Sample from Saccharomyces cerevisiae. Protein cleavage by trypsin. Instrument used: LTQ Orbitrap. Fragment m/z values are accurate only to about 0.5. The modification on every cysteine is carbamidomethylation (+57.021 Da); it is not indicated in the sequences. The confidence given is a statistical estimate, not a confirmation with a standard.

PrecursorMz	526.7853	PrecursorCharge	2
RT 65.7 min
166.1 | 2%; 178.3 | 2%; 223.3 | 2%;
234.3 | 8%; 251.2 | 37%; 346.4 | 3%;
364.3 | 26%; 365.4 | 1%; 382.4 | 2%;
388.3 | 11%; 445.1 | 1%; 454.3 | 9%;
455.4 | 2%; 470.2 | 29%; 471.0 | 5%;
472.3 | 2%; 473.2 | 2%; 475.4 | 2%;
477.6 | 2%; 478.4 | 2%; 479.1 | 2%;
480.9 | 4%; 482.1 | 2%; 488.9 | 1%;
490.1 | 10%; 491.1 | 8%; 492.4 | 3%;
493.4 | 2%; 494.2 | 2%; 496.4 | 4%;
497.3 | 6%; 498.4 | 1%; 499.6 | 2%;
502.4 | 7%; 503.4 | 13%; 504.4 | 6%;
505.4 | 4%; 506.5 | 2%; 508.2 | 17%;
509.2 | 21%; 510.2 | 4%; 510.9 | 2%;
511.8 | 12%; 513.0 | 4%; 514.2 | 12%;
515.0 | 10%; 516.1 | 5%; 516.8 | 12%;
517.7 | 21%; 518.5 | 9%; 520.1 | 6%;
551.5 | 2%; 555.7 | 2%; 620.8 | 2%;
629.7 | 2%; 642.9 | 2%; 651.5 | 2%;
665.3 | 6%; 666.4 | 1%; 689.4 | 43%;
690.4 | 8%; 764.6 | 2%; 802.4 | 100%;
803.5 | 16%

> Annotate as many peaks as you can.
  388.3 y3
  503.4 y4
  689.4 y5
  802.4 y6
  470.2 y7++
  251.2 b2
  364.3 b3
  665.3 b5
  764.6 b6
  223.3 a2
  517.7 p-H2O++
  365.4 b3 isotope
  504.4 y4 isotope
  666.4 b5 isotope
  690.4 y5 isotope
  803.5 y6 isotope

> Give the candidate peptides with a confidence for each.
IHLWDVNR
How sure: very high, 99%

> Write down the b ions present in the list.
b2, b3, b5 and b6.

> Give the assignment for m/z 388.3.
m/z 388.3 is y3: the last 3 residues (VNR), charge 1+.

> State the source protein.
Protein SOF1 (SOF1, P33750), residues 201 to 208.